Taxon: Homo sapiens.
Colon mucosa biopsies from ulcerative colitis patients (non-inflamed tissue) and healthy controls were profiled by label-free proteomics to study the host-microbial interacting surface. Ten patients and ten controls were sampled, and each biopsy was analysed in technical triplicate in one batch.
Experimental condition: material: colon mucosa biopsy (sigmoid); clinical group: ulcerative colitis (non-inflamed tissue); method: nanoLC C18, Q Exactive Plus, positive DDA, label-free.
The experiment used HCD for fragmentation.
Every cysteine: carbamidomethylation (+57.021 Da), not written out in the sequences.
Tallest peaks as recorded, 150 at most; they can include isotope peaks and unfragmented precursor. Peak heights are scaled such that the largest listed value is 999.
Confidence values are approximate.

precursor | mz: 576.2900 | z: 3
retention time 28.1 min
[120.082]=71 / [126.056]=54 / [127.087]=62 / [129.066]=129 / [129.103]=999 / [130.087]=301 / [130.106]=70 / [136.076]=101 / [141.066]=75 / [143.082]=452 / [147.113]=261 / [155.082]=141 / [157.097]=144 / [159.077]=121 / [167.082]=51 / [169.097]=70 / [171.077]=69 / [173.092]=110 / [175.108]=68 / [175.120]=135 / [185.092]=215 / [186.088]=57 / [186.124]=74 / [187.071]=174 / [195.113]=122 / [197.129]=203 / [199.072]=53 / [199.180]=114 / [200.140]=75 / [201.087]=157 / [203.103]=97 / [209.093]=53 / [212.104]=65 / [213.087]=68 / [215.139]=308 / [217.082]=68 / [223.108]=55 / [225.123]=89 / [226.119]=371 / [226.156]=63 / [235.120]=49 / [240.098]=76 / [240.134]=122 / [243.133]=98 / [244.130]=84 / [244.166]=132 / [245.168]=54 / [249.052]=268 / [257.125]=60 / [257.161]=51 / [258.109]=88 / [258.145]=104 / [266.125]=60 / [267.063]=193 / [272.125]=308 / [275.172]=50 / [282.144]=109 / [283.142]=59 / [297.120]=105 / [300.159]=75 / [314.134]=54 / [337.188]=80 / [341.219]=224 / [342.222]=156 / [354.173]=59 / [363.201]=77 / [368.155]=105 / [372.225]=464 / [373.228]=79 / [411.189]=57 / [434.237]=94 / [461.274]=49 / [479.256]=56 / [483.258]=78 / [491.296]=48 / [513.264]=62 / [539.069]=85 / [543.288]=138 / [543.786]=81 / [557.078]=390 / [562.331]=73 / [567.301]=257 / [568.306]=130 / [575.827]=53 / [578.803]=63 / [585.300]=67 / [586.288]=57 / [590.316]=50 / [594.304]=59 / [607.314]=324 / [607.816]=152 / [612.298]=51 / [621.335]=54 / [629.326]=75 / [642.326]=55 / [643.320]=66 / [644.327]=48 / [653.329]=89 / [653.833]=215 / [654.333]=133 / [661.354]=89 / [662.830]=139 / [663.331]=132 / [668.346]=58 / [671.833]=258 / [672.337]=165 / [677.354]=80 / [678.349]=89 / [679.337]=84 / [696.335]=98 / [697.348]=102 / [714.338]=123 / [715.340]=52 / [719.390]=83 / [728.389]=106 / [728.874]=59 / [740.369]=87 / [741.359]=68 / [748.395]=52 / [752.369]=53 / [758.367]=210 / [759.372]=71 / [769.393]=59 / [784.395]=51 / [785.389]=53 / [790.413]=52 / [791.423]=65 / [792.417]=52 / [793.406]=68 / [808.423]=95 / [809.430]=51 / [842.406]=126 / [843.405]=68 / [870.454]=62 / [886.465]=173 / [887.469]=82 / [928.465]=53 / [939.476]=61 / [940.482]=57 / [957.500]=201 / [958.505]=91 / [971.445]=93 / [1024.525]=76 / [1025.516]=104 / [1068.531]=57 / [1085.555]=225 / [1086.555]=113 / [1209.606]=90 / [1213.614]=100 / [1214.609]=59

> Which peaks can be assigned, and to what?
* 129.103 = y1-18
* 130.087 = y1-17
* 130.106 = y1-18 M+1
* 143.082 = b2
* 147.113 = y1
* 186.088 = internal GAG
* 240.098 = internal EGA-18
* 244.130 = a3
* 257.125 = internal GAGA
* 257.161 = y2-18
* 258.109 = internal EGA
* 258.145 = y2-17
* 272.125 = b3
* 275.172 = y2
* 372.225 = y3
* 373.228 = y3 M+1
* 479.256 = y8^2
* 483.258 = y4-18
* 543.288 = y10^2
* 543.786 = y10^2 M+1
* 578.803 = y11^2
* 607.314 = y12^2
* 607.816 = y12^2 M+1
* 612.298 = y5-17
* 629.326 = y5
* 662.830 = y13-18^2
* 663.331 = y13-18^2 M+1
* 671.833 = y13^2
* 672.337 = y13^2 M+1
* 758.367 = y6
* 759.372 = y6 M+1
* 886.465 = y7
* 887.469 = y7 M+1
* 957.500 = y8
* 958.505 = y8 M+1
* 1068.531 = y10-17
* 1085.555 = y10
* 1086.555 = y10 M+1
* 1213.614 = y12
* 1214.609 = y12 M+1

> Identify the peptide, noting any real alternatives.
1) AAEIEGAGAAKEQEPQK 0.99
Further peaks fit a co-eluting peptide: TTESPPSPGTTTPGHTR/3 at m/z 575.28, with y1 175.120, b2 203.103, y5 567.301, y6 668.346, y7 769.393, y10 1024.525